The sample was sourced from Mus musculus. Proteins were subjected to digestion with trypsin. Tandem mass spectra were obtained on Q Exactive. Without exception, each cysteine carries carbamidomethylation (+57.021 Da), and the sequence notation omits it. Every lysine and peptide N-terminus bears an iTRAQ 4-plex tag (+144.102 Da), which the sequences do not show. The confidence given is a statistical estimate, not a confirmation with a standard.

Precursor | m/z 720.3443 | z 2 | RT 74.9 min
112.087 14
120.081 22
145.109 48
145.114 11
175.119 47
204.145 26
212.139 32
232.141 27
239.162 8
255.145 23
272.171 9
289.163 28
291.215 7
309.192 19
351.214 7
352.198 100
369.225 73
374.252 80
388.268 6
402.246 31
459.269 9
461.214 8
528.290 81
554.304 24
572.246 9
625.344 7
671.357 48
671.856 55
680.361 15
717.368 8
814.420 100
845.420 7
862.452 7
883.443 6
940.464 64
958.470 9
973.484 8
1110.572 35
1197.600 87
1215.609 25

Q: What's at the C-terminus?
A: R = arginine.

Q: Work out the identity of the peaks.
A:
175.119	y1+ +R
272.171	y2+ +P
369.225	y3+ +P
554.304	y5+ +GQ
717.368	y6+ +Y
814.420	y7+ +P
232.141	b1+ +S
289.163	b2+ +G
402.246	b3+ +L
459.269	b4+ +G
255.145	y2-NH3+
351.214	y3-H2O+
352.198	y3-NH3+
883.443	y8-H3PO4+
940.464	y9-H3PO4+
1110.572	y11-H3PO4+
528.290	b5-H3PO4+
625.344	b6-H3PO4+
845.420	b8-H3PO4+
973.484	b9-H3PO4+
204.145	a1+
374.252	a3+
671.357	parent-H3PO4++
112.087	immonium R-NH3
145.109	cleaved tag
671.856	parent-H3PO4++ M+1

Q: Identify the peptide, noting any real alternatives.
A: SGLGS[Phospho]PYGQPPR
Confidence: very strong, 99%
Other possibilities: -

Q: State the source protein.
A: PDZ and LIM domain protein 4 (Pdlim4, P70271), residues 130 to 141.

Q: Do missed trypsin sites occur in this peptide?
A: None.

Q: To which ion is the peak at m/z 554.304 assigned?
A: Peak at m/z 554.304, assigned y5+: the last 5 residues (GQPPR), charge 1+.

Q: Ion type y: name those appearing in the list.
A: y1, y2, y3, y5, y6 and y7.